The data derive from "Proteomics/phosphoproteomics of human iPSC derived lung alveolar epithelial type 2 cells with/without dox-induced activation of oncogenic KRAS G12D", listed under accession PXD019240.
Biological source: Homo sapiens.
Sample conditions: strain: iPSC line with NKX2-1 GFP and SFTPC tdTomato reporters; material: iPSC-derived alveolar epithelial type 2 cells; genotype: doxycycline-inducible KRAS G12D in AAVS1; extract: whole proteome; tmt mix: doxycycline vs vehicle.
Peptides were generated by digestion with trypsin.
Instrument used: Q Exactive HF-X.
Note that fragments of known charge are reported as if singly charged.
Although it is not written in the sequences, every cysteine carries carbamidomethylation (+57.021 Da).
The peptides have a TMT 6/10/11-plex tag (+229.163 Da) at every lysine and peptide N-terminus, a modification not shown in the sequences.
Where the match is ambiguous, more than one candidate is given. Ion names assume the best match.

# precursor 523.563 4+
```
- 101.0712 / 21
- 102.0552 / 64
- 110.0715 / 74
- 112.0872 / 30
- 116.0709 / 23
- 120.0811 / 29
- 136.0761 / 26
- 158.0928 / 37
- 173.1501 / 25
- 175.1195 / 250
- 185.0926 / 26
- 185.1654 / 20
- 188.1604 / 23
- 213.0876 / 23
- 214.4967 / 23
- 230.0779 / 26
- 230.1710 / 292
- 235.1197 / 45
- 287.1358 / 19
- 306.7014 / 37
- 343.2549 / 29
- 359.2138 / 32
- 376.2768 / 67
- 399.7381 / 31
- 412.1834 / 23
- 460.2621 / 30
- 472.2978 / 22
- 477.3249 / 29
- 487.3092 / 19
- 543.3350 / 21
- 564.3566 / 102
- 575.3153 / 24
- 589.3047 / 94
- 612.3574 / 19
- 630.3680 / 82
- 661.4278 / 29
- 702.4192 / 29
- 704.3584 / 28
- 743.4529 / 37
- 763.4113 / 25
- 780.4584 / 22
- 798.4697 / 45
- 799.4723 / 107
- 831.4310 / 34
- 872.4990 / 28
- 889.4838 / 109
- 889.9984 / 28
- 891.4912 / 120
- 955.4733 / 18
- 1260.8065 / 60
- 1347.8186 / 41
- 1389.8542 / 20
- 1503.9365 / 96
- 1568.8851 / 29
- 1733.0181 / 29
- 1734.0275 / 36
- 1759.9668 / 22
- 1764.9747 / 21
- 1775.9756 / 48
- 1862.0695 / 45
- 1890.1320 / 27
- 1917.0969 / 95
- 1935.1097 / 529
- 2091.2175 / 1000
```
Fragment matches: 175.1195 y1 | 661.4278 y3 | 1260.8065 y6 | 1389.8542 y7 | 1733.0181 y10 | 359.2138 b1 | 460.2621 b2 | 589.3047 b3 | 831.4310 b5 | 158.0928 y1-NH3 | 287.1358 y2-NH3 | 743.4529 y8-NH3 2+ | 102.0552 Imm-E | 112.0872 Imm-R-NH3 | 230.1710 tag ion | 1734.0275 y10 iso1
Assignment: ETELELKEKER
Conf.: secure, 99%
Chemical formula: C83[13C]12H162N19[15N]3O29 | Share of listed intensity explained: 24% | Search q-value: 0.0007 | Order not fixed by the main ion series: L6-E8, K9-E10